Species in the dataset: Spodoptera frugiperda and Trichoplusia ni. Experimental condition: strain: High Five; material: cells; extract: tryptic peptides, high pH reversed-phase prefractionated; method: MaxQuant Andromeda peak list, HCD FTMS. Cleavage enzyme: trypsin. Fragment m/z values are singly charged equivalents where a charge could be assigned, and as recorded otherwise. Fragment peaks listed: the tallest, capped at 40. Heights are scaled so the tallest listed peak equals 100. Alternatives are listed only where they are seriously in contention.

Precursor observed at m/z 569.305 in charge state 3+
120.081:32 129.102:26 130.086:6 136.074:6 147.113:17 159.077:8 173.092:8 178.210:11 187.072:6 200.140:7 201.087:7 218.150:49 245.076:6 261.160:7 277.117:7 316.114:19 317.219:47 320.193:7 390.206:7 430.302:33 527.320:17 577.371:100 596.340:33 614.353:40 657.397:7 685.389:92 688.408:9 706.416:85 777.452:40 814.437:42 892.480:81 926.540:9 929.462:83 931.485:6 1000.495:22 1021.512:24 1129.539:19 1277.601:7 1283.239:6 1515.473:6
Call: KLGLDSAEDAEFIVAK
Confidence in the match: 0.99
Chemical formula: C76H124N18O26 | Share of listed intensity explained: 95% | Backbone bonds with an ion: 11 of 15 | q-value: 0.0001 | Neutral mass: 1704.893 Da
Identified fragments: imm. F (120.081), y(1)-H2O (129.102), y(1)-NH3 (130.086), y(1) (147.113), int. SA (159.077), int. AE-CO (173.092), int. DA (187.072), y(2)-H2O (200.140), int. AE (201.087), y(2) (218.150), int. ED (245.076), int. FI (261.160), int. EF (277.117), int. AED (316.114), y(3) (317.219), int. EFI (390.206), y(4) (430.302), b(5) (527.320), y(5) (577.371), b(6)-H2O (596.340), b(6) (614.353), a(7) (657.397), b(7) (685.389), y(6)-H2O (688.408), y(6) (706.416), y(7) (777.452), b(8) (814.437), y(8) (892.480), b(9) (929.462), b(10) (1000.495), y(9) (1021.512), b(11) (1129.539), y(12)-NH3 (1277.601)